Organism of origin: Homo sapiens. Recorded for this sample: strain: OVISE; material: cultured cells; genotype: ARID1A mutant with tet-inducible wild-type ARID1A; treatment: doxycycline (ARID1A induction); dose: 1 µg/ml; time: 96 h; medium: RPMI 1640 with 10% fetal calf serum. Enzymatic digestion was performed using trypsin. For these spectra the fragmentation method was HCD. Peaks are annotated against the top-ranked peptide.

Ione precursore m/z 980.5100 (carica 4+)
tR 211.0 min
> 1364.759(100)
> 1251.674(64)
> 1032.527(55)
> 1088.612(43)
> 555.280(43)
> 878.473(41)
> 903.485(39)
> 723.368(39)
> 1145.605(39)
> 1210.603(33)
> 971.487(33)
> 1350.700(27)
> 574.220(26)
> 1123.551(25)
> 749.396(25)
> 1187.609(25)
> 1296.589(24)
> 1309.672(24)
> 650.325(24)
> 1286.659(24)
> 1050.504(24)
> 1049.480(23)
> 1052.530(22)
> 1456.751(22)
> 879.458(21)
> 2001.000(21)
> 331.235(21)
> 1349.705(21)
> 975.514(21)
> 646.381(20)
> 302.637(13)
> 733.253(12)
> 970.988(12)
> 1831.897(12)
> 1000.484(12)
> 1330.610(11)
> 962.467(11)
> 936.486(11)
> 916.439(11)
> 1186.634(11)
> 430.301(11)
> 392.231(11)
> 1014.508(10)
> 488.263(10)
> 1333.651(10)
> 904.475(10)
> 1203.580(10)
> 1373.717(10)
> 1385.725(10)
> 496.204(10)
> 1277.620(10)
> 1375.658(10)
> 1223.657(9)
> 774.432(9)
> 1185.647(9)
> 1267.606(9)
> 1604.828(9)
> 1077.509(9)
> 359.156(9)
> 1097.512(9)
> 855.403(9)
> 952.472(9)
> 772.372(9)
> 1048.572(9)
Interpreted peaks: {"331.235": "y3", "430.301": "y4", "646.381": "y6", "774.432": "y7", "903.485": "y8", "1032.527": "y9", "1145.605": "y10", "1373.717": "y12", "1831.897": "y16", "916.439": "y16 2+", "1000.484": "y18 2+", "1277.620": "y23 2+", "878.473": "b8", "975.514": "b9", "488.263": "b9 2+", "1088.612": "b10", "1251.674": "b11", "1364.759": "b12", "1014.508": "y9-H2O", "1604.828": "y29-H2O 2+", "359.156": "internal TQE", "555.280": "internal PVTQE", "574.220": "internal PMTED"}
Suggested sequence: LTLLHNGEPLYIPVTQEPAPMTEDLLEEQSEVLAK at M+1
Conf.: strong, 90%
Modifications: none
Chemical formula: C175H281N41O58S
Theoretical neutral mass: 3917.0020 Da
Share of listed intensity explained: 47%
From protein: Rab3 GTPase-activating protein catalytic subunit (RAB3GAP1, Q15042)
Location: 626-660
Order not shown by the fragments: L1-E8, P13-E17, P18-A19, P20-E23, D24-L25, S30-E31, L33-K35